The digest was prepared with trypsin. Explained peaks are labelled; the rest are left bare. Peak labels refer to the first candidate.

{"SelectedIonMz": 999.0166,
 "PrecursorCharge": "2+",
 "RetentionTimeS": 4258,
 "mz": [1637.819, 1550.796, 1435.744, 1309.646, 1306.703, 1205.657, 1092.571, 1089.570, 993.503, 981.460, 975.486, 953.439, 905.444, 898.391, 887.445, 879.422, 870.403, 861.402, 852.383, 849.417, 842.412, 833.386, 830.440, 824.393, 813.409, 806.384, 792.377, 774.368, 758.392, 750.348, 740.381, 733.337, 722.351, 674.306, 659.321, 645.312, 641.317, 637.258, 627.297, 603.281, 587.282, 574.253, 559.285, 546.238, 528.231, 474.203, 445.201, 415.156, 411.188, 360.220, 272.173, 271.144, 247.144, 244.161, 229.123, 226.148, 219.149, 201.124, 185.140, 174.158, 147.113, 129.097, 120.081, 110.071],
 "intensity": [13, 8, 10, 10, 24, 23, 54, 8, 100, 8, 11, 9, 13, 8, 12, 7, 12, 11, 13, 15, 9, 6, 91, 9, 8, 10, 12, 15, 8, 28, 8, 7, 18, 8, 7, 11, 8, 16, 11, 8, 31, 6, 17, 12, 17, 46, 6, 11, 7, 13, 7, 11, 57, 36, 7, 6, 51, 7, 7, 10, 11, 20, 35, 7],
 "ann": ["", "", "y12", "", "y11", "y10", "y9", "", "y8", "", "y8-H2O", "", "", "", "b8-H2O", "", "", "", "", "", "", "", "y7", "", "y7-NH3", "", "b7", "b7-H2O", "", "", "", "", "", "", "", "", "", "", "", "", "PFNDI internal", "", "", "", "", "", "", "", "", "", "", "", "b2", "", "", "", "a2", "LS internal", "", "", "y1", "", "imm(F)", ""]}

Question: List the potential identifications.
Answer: FVLSDETLVYPFNDIPK
Estimated probability: 99%

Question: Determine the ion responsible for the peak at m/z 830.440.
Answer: At m/z 830.440: y7, corresponding to the last 7 residues (PFNDIPK), charge 1+.